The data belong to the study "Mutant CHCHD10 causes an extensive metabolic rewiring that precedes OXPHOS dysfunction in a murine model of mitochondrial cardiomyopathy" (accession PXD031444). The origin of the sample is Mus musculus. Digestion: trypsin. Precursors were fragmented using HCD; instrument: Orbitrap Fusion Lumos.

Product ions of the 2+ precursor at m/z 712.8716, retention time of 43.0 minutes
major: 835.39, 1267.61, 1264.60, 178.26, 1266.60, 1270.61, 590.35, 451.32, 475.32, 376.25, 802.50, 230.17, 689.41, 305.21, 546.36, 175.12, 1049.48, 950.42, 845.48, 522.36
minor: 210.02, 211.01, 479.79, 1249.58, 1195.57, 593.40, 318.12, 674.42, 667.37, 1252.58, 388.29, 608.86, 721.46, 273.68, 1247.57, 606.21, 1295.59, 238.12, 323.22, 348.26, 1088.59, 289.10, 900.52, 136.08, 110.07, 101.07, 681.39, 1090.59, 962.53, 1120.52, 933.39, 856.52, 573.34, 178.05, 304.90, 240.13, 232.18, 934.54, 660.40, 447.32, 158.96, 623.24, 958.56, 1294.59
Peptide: (tmtpro)-AVDVLC(cam)QC(cam)R
Match probability: 99%
Mods: a TMTpro tag on the N-terminus, carbamidomethylation on C6 and carbamidomethylation on C8
Matched intensity: 34%
Cleavages seen: 8 of 8
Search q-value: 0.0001
From protein: E3 ubiquitin-protein ligase ARIH1 (Arih1, Q9Z1K5)
Species: Mus musculus
Residues whose order the peaks leave open: none
Fragment assignments:
ion	m/z
Q immonium	101.07
y1	175.12
whole tag	305.21
y2-NH3	318.12
a1	348.26
b1	376.25
a2	447.32
b2	475.32
b3	590.35
y4-NH3	606.21
y4	623.24
b4	689.41
b5	802.50
y6	835.39
y7-NH3	933.39
a6	934.54
y7	950.42
b6	962.53
y8	1049.48
b7	1090.59
Likely co-fragmented peptide: (tmtpro)-AVAQGNLSSADVQAAK(tmtpro)/3 at m/z 713.41, with y1 451.32, y2 522.36, b3 546.36, y3 593.40, b4 674.42, y4 721.46, b6 845.48, b7 958.56